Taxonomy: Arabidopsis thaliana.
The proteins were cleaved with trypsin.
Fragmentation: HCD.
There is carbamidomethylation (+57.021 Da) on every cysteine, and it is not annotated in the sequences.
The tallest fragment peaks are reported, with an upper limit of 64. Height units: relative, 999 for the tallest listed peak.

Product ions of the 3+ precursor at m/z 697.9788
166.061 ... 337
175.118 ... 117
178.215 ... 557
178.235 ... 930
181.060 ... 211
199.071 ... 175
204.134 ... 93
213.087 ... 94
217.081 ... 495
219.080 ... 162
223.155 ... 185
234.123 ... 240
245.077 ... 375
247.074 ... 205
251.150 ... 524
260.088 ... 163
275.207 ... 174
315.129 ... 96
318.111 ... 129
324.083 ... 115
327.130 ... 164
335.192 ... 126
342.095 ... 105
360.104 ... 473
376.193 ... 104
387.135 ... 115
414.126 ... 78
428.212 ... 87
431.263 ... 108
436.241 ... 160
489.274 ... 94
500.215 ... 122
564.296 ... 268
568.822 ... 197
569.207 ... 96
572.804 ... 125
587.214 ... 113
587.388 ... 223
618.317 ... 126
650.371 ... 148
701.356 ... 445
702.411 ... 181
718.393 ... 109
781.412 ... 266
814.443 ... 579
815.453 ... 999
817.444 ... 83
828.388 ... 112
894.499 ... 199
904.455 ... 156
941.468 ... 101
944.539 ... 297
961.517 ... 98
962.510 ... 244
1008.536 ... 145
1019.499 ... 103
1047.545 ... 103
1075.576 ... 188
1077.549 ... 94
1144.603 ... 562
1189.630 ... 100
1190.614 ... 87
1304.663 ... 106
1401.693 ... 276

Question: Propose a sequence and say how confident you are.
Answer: DEDMAEPDNMEIDAQIKK
Conf.: 0.99

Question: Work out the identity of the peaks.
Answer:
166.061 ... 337 [?]
175.118 ... 117 [?]
178.215 ... 557 [?]
178.235 ... 930 [?]
181.060 ... 211 [?]
199.071 ... 175 [?]
204.134 ... 93 [?]
213.087 ... 94 [?]
217.081 ... 495 [a2]
219.080 ... 162 [?]
223.155 ... 185 [?]
234.123 ... 240 [?]
245.077 ... 375 [b2]
247.074 ... 205 [?]
251.150 ... 524 [?]
260.088 ... 163 [?]
275.207 ... 174 [y2]
315.129 ... 96 [internal-DAQ]
318.111 ... 129 [internal-DMA]
324.083 ... 115 [?]
327.130 ... 164 [internal-PDN]
335.192 ... 126 [?]
342.095 ... 105 [b3-18]
360.104 ... 473 [b3]
376.193 ... 104 [?]
387.135 ... 115 [?]
414.126 ... 78 [?]
428.212 ... 87 [internal-IDAQ]
431.263 ... 108 [?]
436.241 ... 160 [?]
489.274 ... 94 [?]
500.215 ... 122 [?]
564.296 ... 268 [?]
568.822 ... 197 [?]
569.207 ... 96 [?]
572.804 ... 125 [?]
587.214 ... 113 [internal-PDNME]
587.388 ... 223 [y5]
618.317 ... 126 [?]
650.371 ... 148 [?]
701.356 ... 445 [y12^2]
702.411 ... 181 [y6]
718.393 ... 109 [?]
781.412 ... 266 [?]
814.443 ... 579 [?]
815.453 ... 999 [?]
817.444 ... 83 [?]
828.388 ... 112 [?]
894.499 ... 199 [?]
904.455 ... 156 [?]
941.468 ... 101 [?]
944.539 ... 297 [y8]
961.517 ... 98 [?]
962.510 ... 244 [?]
1008.536 ... 145 [?]
1019.499 ... 103 [?]
1047.545 ... 103 [?]
1075.576 ... 188 [y9]
1077.549 ... 94 [?]
1144.603 ... 562 [?]
1189.630 ... 100 [y10]
1190.614 ... 87 [?]
1304.663 ... 106 [y11]
1401.693 ... 276 [y12]
Probably co-isolated: GDSGDFPVEISNR [z=2] - y1 175.118, b3 260.088, y3 376.193, y4 489.274, y5 618.317, y7 814.443